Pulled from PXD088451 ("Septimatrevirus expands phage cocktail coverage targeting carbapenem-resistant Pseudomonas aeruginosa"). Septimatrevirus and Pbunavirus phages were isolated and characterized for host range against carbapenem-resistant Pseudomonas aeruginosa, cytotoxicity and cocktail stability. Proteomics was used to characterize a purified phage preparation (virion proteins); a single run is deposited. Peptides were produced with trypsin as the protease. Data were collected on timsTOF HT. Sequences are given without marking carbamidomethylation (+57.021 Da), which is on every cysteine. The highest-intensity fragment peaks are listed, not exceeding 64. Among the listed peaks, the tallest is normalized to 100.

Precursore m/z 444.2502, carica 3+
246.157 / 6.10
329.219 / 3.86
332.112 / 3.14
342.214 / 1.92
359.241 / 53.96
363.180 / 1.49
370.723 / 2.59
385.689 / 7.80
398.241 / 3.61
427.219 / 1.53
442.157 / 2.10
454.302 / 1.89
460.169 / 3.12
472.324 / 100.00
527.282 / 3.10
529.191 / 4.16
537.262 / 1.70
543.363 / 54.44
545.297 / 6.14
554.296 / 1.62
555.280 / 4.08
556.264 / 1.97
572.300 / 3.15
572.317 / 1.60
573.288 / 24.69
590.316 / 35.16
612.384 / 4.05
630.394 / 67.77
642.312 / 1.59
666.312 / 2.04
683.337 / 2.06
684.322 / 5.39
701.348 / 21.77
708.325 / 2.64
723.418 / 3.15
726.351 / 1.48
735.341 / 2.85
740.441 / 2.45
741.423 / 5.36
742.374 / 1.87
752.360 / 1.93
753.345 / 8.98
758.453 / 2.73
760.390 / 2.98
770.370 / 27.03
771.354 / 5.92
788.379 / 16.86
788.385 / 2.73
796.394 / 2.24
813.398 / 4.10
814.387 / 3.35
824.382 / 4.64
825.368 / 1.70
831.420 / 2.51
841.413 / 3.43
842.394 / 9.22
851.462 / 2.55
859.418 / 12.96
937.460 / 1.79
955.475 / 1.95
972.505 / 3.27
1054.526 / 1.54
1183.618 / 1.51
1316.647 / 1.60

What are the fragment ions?
246.157: y2+; 359.241: y3+; 472.324: y4+; 543.363: y5+; 630.394: y6+; 758.453: y7+; 329.219: b3+; 573.288: b5+; 701.348: b6+; 788.379: b7+; 859.418: b8+; 972.505: b9+; 342.214: y3-NH3+; 612.384: y6-H2O+; 740.441: y7-H2O+; 741.423: y7-NH3+; 370.723: y7-H2O++; 427.219: b4-NH3+; 555.280: b5-H2O+; 556.264: b5-NH3+; 683.337: b6-H2O+; 684.322: b6-NH3+; 770.370: b7-H2O+; 771.354: b7-NH3+; 385.689: b7-H2O++; 841.413: b8-H2O+; 842.394: b8-NH3+; 955.475: b9-NH3+; 545.297: a5+; 760.390: a7+; 831.420: a8+; 332.112: internal-SDE; 460.169: internal-SDEQ

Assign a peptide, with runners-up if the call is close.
{"KLSDEQSALIAR": "99%"}

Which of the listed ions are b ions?
b3, b5, b6, b7, b8 and b9.

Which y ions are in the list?
y2, y3, y4, y5, y6 and y7.